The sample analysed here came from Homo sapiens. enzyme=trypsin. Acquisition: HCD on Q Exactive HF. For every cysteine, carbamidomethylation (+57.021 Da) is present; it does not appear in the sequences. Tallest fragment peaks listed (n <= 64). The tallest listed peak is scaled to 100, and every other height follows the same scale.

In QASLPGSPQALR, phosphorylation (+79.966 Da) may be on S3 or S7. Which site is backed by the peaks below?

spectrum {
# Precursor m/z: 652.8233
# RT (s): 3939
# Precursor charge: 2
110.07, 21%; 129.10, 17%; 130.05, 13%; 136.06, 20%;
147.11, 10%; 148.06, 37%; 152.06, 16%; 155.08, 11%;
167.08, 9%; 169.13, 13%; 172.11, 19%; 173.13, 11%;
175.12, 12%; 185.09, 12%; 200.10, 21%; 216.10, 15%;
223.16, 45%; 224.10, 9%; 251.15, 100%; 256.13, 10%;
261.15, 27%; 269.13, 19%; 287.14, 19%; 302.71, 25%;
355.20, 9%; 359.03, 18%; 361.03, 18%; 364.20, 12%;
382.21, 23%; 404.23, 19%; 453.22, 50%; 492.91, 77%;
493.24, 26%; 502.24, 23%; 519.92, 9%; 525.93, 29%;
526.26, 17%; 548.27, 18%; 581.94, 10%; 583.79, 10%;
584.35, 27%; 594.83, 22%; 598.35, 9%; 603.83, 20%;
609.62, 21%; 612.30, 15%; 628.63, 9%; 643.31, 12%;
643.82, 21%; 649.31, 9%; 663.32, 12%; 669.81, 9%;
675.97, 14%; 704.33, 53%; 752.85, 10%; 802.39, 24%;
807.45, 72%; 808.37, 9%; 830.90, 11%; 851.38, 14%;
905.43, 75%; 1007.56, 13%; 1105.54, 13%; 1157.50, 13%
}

The modified site is S7, giving QASLPGS[+79.9663]PQALR. Looking at b3 at 287.14, y8²⁺ at 453.22 and y8 at 905.43, the match is with S7, not with S3.

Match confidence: almost certain, 99%
Ion assignments: a2 (172.11) | y1 (175.12) | b2 (200.10) | b3-H2O (269.13) | b3 (287.14) | internal SLPG (355.20) | b4-H2O (382.21) | y8-H3PO4²⁺ (404.23) | y8²⁺ (453.22) | y5 (584.35) | prec-H2O²⁺ (643.82) | y8-H3PO4 (807.45) | y7 (808.37) | y8 (905.43) | y10-H3PO4 (1007.56) | y10 (1105.54)